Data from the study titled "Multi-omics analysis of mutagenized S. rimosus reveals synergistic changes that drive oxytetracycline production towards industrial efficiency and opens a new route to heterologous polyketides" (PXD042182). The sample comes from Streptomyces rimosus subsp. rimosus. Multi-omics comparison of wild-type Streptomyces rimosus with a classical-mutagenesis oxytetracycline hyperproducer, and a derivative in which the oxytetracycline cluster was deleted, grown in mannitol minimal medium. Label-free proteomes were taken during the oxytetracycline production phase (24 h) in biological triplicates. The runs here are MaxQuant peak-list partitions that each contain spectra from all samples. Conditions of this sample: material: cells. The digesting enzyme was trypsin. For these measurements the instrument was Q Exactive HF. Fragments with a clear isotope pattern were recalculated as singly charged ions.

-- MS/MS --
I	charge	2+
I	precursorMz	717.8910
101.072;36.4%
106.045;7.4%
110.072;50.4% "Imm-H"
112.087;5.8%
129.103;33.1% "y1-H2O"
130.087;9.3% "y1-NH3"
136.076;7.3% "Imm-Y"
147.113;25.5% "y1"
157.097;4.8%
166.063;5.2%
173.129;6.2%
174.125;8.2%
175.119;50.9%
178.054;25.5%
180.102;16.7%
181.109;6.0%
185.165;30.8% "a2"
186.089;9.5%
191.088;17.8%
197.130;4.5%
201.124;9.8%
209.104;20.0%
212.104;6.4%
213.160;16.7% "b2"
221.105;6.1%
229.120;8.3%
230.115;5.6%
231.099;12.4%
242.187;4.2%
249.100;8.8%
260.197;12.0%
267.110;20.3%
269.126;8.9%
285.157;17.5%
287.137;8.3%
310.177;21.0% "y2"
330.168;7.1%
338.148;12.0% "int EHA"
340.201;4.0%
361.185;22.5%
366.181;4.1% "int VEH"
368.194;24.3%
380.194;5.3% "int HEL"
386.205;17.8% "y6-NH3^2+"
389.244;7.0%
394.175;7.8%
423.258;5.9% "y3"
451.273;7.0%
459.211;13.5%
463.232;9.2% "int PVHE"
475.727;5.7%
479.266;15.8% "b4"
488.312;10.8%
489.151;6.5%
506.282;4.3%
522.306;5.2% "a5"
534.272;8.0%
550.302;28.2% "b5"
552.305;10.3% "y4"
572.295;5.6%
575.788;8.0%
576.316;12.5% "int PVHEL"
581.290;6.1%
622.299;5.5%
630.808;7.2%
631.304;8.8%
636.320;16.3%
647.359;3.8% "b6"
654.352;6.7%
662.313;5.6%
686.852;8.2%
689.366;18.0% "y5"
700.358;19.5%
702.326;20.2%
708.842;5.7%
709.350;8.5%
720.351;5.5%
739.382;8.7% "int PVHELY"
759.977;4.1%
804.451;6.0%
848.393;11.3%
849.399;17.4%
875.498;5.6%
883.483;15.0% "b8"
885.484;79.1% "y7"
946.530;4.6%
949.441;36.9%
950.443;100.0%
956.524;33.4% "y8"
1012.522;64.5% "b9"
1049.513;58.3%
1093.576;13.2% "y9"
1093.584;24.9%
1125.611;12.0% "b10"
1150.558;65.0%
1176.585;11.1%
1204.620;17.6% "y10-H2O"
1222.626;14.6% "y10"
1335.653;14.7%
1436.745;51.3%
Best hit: IVEHAPVHELYK
Est. probability: 0.99
Other contenders: none
Mods: none | Elemental formula: C67H103N17O18 | Calculated mass: 1433.7667 Da | Precursor mass error: +0.5 ppm | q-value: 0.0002 | From protein: Oligopeptide transport ATP-binding protein OppD (oppD5, A0ABY3YYY8)